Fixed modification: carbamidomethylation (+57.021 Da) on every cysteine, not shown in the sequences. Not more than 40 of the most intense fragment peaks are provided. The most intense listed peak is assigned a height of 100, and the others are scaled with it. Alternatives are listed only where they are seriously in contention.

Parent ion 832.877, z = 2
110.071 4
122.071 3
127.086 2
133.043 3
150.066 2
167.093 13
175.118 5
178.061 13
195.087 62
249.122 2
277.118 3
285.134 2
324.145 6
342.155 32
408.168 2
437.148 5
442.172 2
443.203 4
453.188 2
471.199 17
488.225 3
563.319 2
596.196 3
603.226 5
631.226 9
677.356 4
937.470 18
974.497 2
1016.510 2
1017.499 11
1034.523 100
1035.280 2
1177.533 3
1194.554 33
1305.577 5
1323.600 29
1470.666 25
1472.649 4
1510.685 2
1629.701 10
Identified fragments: 110.071 is immonium H | 133.043 is immonium C(cam) | 167.093 is a(2) | 175.118 is y(1) | 195.087 is b(2) | 249.122 is FE-CO internal | 277.118 is FE internal | 285.134 is HF internal | 324.145 is b(3)-H2O | 342.155 is b(3) | 437.148 is FEC internal | 443.203 is a(4) | 453.188 is b(4)-H2O | 471.199 is b(4) | 563.319 is y(5) | 631.226 is b(5) | 677.356 is y(6) | 937.470 is y(8) | 1016.510 is y(9)-H2O | 1017.499 is y(9)-NH3 | 1034.523 is y(9) | 1177.533 is y(10)-NH3 | 1194.554 is y(10) | 1305.577 is y(11)-H2O | 1323.600 is y(11) | 1470.666 is y(12)
Leading candidate: GHFECPPYNSSTIR (confidence 0.99)
Chemical formula: C72H105N21O23S
Order not fixed by the main ion series: G1-H2, P7-Y8, S10-I13

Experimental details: Enzymatic digestion was performed using trypsin. Instrument used: Orbitrap Fusion Lumos.